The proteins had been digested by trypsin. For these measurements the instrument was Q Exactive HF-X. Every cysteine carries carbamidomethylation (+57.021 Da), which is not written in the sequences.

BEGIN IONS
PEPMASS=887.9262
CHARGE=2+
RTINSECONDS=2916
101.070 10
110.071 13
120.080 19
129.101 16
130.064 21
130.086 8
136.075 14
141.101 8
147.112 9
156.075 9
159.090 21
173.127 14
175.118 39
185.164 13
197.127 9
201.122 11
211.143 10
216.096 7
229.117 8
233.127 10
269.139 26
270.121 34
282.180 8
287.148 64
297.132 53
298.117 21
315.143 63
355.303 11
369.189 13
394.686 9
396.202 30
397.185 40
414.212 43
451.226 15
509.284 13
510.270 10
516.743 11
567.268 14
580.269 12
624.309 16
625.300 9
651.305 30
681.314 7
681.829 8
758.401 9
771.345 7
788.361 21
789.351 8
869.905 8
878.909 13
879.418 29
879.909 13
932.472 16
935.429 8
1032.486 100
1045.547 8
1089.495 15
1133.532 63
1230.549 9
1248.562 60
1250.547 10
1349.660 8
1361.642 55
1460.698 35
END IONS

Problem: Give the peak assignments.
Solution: 101.070 a1; 110.071 imm(H); 120.080 imm(F); 159.090 imm(W); 175.118 y1; 201.122 int ID-CO; 229.117 int ID; 287.148 a2; 297.132 b2-H2O; 298.117 b2-NH3; 315.143 b2; 396.202 b3-H2O; 397.185 b3-NH3; 414.212 b3; 451.226 y3; 509.284 b4-H2O; 510.270 b4-NH3; 516.743 y8²⁺; 567.268 y9²⁺; 580.269 y4; 624.309 b5-H2O; 625.300 b5-NH3; 651.305 y5; 681.314 y11²⁺; 771.345 y6-NH3; 788.361 y6; 878.909 precursor-H2O²⁺; 879.418 precursor-NH3²⁺; 935.429 y7; 1032.486 y8; 1133.532 y9; 1230.549 y10-H2O; 1248.562 y10; 1361.642 y11; 1460.698 y12

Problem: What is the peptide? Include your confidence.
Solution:
#1 QWVIDTPFHAEFER | 0.90

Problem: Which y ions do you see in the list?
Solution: y1, y3, y4, y5, y6, y7, y8, y9, y10, y11 and y12.